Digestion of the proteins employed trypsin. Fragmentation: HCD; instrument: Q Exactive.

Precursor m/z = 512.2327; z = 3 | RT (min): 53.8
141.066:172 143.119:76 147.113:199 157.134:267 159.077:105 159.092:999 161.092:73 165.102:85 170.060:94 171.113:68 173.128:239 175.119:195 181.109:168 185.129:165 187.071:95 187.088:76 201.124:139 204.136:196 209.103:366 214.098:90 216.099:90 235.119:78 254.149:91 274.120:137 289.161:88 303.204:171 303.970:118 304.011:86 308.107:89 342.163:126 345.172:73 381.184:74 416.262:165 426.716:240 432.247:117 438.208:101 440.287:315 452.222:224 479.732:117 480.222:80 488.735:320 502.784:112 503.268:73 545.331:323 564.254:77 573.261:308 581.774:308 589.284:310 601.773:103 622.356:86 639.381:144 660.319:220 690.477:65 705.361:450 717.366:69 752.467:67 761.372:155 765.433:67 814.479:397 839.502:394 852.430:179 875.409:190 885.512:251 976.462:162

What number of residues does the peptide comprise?
It has 12 residues.

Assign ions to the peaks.
175.119 y1, 289.161 y2, 452.222 y3, 589.284 y4, 660.319 y5, 761.372 y6, 381.184 y6^2, 875.409 y7, 438.208 y7^2, 976.462 y8, 488.735 y8^2, 581.774 y9^2, 187.071 b2, 479.732 y8-H2O^2, 480.222 y8-NH3^2, 573.261 y9-NH3^2, 159.077 a2, 159.092 imm. W

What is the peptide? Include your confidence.
ADWWTNTAHYNR
Chance of being right: 99%
Looks chimeric with: GDFC(cam)IEVGK, charge 2, m/z 512.74; its peaks: 147.113 y1, 204.136 y2, 303.204 y3, 432.247 y4, 545.331 y5, 705.361 y6, 852.430 y7